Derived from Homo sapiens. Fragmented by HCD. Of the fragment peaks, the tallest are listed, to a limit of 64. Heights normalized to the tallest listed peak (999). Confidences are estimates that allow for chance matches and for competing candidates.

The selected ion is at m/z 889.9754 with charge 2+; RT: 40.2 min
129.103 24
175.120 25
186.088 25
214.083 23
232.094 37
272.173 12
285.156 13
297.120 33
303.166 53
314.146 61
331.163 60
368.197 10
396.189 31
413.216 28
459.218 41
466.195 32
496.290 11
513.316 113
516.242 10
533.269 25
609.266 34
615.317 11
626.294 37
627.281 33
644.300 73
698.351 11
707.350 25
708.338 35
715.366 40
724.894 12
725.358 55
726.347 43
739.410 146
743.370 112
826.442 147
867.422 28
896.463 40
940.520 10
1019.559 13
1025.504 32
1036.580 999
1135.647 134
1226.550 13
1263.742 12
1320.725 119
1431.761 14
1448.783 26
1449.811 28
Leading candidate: SSGVQGQVPISPEPLQR
Estimated confidence: 99%
Also possible: -
Mods: none; Molecular formula: C76H127N23O26; Calculated mass: 1777.9323 Da; Error: +2.2 ppm; Matched intensity: 84%; Bond coverage: 10 of 16; Protein match: CUE domain-containing protein 2 (CUEDC2, Q9H467)
Peak assignments: {"175.120": "y1", "186.088": "QG internal", "214.083": "b3-H2O", "232.094": "b3", "285.156": "GVQ internal", "303.166": "a4", "314.146": "QGQ internal", "331.163": "b4", "413.216": "VQGQ internal", "459.218": "b5", "496.290": "y4-NH3", "513.316": "y4", "516.242": "b6", "626.294": "b7-H2O", "627.281": "b7-NH3", "644.300": "b7", "724.894": "y13^2+", "725.358": "b8-H2O", "726.347": "b8-NH3", "739.410": "y6", "743.370": "b8", "826.442": "y7", "1019.559": "y9-NH3", "1036.580": "y9", "1135.647": "y10", "1320.725": "y12", "1431.761": "y13-NH3", "1448.783": "y13"}